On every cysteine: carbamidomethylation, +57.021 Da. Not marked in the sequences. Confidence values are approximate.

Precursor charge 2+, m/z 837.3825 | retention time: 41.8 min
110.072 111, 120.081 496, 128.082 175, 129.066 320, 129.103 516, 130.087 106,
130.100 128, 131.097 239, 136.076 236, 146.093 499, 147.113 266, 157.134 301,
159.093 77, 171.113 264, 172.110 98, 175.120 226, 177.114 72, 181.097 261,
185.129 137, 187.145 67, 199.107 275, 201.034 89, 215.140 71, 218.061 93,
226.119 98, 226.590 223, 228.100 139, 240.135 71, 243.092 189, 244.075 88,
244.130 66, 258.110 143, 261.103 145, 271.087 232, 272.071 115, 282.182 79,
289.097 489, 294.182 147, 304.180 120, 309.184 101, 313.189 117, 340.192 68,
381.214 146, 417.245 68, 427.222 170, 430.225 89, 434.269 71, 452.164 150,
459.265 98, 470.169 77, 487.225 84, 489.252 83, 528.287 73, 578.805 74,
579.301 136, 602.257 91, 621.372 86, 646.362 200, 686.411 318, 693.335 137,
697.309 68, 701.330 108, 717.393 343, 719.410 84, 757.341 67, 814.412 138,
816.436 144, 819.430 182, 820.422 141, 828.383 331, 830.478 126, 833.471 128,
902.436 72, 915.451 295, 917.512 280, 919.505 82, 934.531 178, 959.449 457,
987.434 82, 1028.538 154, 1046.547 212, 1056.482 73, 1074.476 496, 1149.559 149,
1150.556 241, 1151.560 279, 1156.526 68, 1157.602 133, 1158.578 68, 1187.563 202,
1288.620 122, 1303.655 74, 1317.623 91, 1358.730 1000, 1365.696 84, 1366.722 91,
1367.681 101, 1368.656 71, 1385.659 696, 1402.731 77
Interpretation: QCPTIDGGSETFSFK
Posterior probability: 99%
PTMs: only the fixed ones
Molecular formula: C72H108N18O26S
Theoretical neutral mass: 1672.7403 Da
Matched intensity: 31%
Observed mass: 1672.750 Da
Termini: one end was not made by the enzyme
Order not shown by the fragments: Q1-C2, G8-T11
Identified fragments: 120.081 (immonium F), 129.103 (y1-H2O), 130.087 (y1-NH3), 147.113 (y1), 261.103 (a2), 271.087 (b2-H2O), 272.071 (b2-NH3), 289.097 (b2), 294.182 (y2), 381.214 (y3), 427.222 (internal-PTID), 470.169 (b4-NH3), 528.287 (y4), 693.335 (y13++), 828.383 (precursor-H2O++), 902.436 (y8), 959.449 (y9), 1074.476 (y10), 1187.563 (y11), 1288.620 (y12), 1385.659 (y13)

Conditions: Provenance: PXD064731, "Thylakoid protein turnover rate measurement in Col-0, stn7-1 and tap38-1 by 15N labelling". Derived from Arabidopsis thaliana. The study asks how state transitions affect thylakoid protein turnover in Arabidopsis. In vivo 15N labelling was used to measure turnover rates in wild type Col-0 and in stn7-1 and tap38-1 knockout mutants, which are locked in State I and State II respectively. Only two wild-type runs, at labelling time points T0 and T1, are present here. Recorded for this sample: strain: Col-0; genotype: wild type; treatment: 15N metabolic labelling. The sample was digested using trypsin. MS/MS on Orbitrap Exploris 240, fragmentation by HCD.